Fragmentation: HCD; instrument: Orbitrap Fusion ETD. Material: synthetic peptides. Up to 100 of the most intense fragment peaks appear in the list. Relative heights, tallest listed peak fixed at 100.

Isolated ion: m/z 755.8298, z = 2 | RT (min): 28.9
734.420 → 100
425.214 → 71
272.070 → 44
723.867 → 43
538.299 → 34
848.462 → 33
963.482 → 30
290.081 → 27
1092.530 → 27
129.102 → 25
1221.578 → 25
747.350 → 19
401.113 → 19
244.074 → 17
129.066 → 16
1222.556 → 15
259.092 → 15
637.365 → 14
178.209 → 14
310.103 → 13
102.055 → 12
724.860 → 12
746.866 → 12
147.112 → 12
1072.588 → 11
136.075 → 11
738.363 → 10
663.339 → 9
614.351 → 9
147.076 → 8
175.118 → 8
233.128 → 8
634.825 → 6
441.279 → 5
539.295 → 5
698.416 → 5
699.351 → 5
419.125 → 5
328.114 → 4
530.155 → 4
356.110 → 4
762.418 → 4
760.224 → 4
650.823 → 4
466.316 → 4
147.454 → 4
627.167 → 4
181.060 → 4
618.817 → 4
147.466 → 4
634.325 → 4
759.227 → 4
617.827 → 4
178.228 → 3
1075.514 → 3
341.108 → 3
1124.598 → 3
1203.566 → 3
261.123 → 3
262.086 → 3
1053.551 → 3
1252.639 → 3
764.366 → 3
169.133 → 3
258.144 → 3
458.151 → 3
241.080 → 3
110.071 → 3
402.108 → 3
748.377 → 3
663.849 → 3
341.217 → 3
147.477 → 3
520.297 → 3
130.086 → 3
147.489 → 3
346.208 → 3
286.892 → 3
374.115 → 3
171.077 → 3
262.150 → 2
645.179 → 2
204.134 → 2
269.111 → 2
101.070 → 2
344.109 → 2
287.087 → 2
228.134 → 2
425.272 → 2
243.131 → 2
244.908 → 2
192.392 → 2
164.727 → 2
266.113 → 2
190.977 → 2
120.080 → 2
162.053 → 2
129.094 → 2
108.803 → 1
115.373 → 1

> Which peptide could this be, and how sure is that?
* EC[Carbamidomethyl]EEDNPVIRSY (99%)

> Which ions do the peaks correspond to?
102.055 a1, 136.075 imm(Y), 241.080 internal EE-H2O, 259.092 internal EE, 262.086 a2, 269.111 y2, 272.070 b2-H2O, 290.081 b2, 356.110 internal EED-H2O, 374.115 internal EED, 401.113 b3-H2O, 419.125 b3, 425.214 y3, 466.316 internal PVIR, 530.155 b4-H2O, 538.299 y4, 539.295 y4 isotope, 637.365 y5, 645.179 b5-H2O, 734.420 y6, 759.227 b6-H2O, 848.462 y7, 963.482 y8, 1075.514 y9-NH3, 1092.530 y9, 1203.566 y10-H2O, 1221.578 y10

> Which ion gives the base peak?
The ion y6 accounts for m/z 734.420: the last 6 residues (PVIRSY), charge 1+.

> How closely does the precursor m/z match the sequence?
The error is +3.0 ppm relative to the theoretical m/z of 755.8276.